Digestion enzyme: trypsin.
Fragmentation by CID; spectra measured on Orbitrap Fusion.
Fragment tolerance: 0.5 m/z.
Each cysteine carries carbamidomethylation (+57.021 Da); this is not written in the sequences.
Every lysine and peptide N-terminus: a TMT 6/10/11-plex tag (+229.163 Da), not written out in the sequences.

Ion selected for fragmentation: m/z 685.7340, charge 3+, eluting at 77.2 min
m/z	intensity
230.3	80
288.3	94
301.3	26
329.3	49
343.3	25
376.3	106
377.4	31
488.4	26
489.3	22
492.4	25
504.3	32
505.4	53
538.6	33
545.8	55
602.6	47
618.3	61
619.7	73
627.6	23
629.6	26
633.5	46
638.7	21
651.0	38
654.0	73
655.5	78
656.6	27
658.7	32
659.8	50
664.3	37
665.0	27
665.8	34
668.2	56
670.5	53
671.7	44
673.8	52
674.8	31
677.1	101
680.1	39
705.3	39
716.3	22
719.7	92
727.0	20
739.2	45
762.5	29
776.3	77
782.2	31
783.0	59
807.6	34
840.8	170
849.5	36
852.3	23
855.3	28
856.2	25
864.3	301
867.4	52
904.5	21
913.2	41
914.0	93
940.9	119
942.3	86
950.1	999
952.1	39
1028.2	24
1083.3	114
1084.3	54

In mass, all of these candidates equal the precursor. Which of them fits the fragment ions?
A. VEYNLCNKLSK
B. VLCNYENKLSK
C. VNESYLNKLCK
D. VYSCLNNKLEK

Pick D, VYSCLNNKLEK. b and y ions matched to peaks: 5 for A, 10 for B, 5 for C and 16 for D.

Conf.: 99%
Assignments: {"301.3": "a1", "329.3": "b1", "376.3": "y1", "377.4": "y1 13C", "492.4": "b2", "505.4": "y2", "602.6": "y6^2", "618.3": "y3", "719.7": "b8^2", "840.8": "b10^2", "864.3": "y10^2"}